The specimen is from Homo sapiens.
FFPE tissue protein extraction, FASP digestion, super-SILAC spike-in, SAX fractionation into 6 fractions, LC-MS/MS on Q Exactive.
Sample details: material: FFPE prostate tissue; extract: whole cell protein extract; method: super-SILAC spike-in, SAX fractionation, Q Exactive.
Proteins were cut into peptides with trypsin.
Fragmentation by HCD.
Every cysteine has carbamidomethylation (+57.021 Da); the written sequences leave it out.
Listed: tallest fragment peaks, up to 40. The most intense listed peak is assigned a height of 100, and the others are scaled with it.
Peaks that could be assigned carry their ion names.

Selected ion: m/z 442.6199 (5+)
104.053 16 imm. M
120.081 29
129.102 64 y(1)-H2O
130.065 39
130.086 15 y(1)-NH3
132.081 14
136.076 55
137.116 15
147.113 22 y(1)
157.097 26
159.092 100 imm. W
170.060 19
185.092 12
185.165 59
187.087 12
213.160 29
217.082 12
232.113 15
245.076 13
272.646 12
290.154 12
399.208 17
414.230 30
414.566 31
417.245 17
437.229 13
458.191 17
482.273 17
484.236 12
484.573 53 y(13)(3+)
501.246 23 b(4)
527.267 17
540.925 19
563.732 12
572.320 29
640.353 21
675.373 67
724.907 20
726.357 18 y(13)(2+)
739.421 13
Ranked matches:
1. AKWDAWN[Deamidated]ELKGTSKEDAMK	60%
Measured neutral mass: 2208.063 Da